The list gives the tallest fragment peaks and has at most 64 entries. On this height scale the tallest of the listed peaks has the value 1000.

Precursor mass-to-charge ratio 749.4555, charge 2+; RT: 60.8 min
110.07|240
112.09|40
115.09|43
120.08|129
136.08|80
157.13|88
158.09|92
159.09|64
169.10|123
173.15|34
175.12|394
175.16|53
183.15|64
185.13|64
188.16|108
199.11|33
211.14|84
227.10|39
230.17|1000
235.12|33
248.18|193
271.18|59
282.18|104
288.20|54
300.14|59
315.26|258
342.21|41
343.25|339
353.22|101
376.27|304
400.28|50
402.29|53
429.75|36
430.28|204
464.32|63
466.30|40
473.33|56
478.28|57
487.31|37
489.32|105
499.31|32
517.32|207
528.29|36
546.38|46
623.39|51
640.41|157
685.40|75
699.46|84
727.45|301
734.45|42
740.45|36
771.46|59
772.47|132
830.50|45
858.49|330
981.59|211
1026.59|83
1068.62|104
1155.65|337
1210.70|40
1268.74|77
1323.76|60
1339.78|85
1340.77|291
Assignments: y1 (175.12), y2 (288.20), y6 (640.41), y7 (771.46), y9 (981.59), y10 (1068.62), y11 (1155.65), b1 (343.25), b2 (430.28), b3 (517.32), b5 (727.45), b6 (858.49), b8 (1026.59), b10 (1210.70), y1-NH3 (158.09), y2-NH3 (271.18), y3-NH3 (342.21), y6-NH3 (623.39), b3-H2O (499.31), a1 (315.26), a2 (402.29), a3 (489.32), a5 (699.46), a6 (830.50), parent-H2O++ (740.45), int(AI-CO) (157.13), int(PA) (169.10), int(PI-CO) (183.15), int(AI) (185.13), int(PI) (211.14), int(PAI) (282.18), int(MPA) (300.14), int(PAIA) (353.22), int(PAIAI) (466.30), immonium R-NH3 (112.09), intact tag (230.17)
Putative peptide: [TMT6plex]-LSSPIMPAIAIR
Probability correct: 0.99
PTMs: a TMT 6/10/11-plex tag on the N-terminus
Chemical formula: C65[13C]4H121N16[15N]O17S
Theoretical neutral mass: 1496.8952 Da
Precursor mass error: +0.9 ppm
Matched intensity: 69%
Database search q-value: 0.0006
Order taken from the database: P4-I5, P7-A8, I9-A10

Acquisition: Proteins were cut into peptides with trypsin.